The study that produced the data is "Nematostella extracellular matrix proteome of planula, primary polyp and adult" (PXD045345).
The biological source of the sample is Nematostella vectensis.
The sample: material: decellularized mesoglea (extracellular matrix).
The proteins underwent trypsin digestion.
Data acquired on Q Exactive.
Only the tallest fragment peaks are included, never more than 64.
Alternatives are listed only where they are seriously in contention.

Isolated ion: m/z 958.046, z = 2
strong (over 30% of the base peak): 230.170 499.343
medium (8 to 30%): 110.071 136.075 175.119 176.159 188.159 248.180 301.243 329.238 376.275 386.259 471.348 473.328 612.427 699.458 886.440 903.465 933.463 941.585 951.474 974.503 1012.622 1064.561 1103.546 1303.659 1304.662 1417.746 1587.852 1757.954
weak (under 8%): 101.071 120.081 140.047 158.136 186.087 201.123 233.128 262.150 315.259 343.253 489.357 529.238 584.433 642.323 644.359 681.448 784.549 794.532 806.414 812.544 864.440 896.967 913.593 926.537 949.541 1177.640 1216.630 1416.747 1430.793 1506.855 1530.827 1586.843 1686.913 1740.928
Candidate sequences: {"(tmt)-VGLLSIEAPPYGNISR": "high"}
PTMs: a TMT 6/10/11-plex tag on the N-terminus | Formula: C84[13C]4H144N21[15N]O25 | Share of listed intensity explained: 62% | Bonds covered: 11 of 15 | Organism: Nematostella vectensis | Measured neutral mass: 1914.077 Da
Peak assignments:
imm Y 136.075
y1+ 175.119
internal-LS 201.123
tag ion 230.170
y2+ 262.150
a1+ 301.243
b1+ 329.238
b2+ 386.259
a3+ 471.348
b3+ 499.343
internal-PPYGN 529.238
a4+ 584.433
b4+ 612.427
internal-PPYGNI 642.323
b5-H2O+ 681.448
b5+ 699.458
a6+ 784.549
b6-H2O+ 794.532
y7+ 806.414
b6+ 812.544
y8-NH3+ 886.440
y8+ 903.465
a7+ 913.593
b7+ 941.585
y9+ 974.503
b8+ 1012.622
y10+ 1103.546
y11+ 1216.630
y12+ 1303.659
y13+ 1416.747
y15+ 1586.843